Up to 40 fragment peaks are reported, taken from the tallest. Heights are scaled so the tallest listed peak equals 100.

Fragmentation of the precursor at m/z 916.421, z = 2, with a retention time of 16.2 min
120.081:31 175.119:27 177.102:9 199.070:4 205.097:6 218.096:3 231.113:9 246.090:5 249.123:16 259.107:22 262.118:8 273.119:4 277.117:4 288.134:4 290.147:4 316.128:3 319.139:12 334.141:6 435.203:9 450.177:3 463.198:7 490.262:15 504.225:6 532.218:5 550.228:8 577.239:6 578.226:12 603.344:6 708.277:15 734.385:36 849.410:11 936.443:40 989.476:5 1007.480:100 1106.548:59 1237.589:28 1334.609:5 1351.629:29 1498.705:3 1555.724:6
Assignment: EFGFNMVASDMISLDR
Conf.: 99%
Close rivals: none in contention
Mods: none
Calculated mass: 1830.8281 Da
Intensity explained: 92%
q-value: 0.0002
Precursor neutral mass: 1830.827 Da
Fragment ions: immonium F at 120.081; y1 at 175.119; int(FG-28) at 177.102; int(FG) at 205.097; int(NM-28) at 218.096; int(NM) at 246.090; a2 at 249.123; b2-18 at 259.107; int(FN) at 262.118; y2-17 at 273.119; b2 at 277.117; y2 at 290.147; b3-18 at 316.128; int(GFN) at 319.139; b3 at 334.141; int(GFNM) at 450.177; b4-18 at 463.198; y4 at 490.262; b5-18 at 577.239; b5-17 at 578.226; y5 at 603.344; b6-18 at 708.277; y6 at 734.385; y7 at 849.410; y8 at 936.443; y9-18 at 989.476; y9 at 1007.480; y10 at 1106.548; y11 at 1237.589; y12-17 at 1334.609; y12 at 1351.629; y13 at 1498.705; y14 at 1555.724

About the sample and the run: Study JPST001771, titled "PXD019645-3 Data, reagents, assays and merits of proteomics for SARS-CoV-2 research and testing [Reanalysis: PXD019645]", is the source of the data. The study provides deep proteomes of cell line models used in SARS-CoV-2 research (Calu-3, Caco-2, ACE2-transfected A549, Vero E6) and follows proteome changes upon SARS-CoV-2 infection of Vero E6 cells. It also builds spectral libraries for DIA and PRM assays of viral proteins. Experimental condition: material: cells. The digestion used trypsin. The mass spectrometer was Orbitrap Fusion Lumos.